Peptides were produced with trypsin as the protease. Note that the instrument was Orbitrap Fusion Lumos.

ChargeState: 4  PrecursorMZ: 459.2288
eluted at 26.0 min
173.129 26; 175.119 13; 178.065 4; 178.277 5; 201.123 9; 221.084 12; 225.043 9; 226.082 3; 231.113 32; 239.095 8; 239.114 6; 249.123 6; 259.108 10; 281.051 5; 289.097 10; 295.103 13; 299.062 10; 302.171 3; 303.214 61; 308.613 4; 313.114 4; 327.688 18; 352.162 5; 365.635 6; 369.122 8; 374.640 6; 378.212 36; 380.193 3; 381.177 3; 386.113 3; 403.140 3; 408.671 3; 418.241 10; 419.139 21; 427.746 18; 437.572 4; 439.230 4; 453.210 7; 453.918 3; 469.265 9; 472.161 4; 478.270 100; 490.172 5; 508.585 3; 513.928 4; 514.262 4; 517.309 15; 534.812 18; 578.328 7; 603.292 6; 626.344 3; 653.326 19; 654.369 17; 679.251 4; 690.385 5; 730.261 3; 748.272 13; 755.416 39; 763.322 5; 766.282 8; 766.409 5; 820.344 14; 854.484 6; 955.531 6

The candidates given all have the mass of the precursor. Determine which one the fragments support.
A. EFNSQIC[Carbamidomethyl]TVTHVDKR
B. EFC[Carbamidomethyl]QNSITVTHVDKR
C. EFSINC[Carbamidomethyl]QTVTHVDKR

EFC[Carbamidomethyl]QNSITVTHVDKR, option B. Tally of matched b and y ions: 12 for A, 16 for B and 12 for C.

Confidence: 99%
Interpreted peaks: 175.119 = y1; 303.214 = y2; 418.241 = y3; 517.309 = y4; 654.369 = y5; 327.688 = y5++; 755.416 = y6; 378.212 = y6++; 854.484 = y7; 427.746 = y7++; 955.531 = y8; 478.270 = y8++; 534.812 = y9++; 578.328 = y10++; 679.251 = b5; 766.282 = b6; 469.265 = y8-H2O++; 626.344 = y11-H2O++; 259.108 = b2-H2O; 419.139 = b3-H2O; 748.272 = b6-H2O; 249.123 = a2; 173.129 = internal-SI-CO; 201.123 = internal-SI; 239.114 = internal-TH; 289.097 = internal-C[Carbamidomethyl]Q; 302.171 = internal-SIT; 352.162 = internal-HVD; 403.140 = internal-C[Carbamidomethyl]QN; 439.230 = internal-TVTH; 453.210 = internal-THVD; 490.172 = internal-C[Carbamidomethyl]QNS